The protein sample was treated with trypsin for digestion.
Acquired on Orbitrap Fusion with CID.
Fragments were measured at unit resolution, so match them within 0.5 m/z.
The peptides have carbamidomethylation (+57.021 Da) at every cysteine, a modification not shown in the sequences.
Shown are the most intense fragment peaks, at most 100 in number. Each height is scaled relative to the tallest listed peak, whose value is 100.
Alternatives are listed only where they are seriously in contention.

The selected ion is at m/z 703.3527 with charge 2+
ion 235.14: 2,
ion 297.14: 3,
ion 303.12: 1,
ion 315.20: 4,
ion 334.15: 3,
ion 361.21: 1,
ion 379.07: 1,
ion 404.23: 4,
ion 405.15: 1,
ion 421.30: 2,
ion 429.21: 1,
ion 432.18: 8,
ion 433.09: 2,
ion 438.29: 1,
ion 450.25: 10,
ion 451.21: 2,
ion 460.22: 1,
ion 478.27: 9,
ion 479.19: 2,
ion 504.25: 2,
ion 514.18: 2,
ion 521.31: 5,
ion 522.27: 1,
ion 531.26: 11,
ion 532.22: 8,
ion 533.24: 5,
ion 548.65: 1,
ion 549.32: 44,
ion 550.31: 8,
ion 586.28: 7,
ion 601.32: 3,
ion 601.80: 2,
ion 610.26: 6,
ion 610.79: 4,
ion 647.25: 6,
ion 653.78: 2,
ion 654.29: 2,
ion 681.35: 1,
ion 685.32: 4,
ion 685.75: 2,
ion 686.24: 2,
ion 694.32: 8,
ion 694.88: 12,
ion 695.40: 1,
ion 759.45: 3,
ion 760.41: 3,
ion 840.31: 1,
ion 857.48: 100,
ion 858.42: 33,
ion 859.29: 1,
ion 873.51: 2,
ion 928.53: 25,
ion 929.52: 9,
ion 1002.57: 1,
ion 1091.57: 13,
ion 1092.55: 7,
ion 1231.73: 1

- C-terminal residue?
  R, that is, arginine.

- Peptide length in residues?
  12 residues in total.

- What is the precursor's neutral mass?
  The value is 1404.691 Da, the product of (m/z − 1.00728) and 2.

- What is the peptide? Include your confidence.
  VSQYAPINETQR (99%)

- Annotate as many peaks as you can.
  {"b3-H2O": 297.14, "b3": 315.20, "y3": 404.23, "y3 isotope": 405.15, "a4": 450.25, "b4": 478.27, "b4 isotope": 479.19, "a5": 521.31, "b5-H2O": 531.26, "b5": 549.32, "b5 isotope": 550.31, "y10-H2O 2+": 601.32, "y10 2+": 610.26, "y5": 647.25, "y11 2+": 653.78, "precursor-H2O 2+": 694.32, "b7": 759.45, "y7": 857.48, "y7 isotope": 858.42, "b8": 873.51, "y8": 928.53, "y8 isotope": 929.52, "y9": 1091.57, "y9 isotope": 1092.55}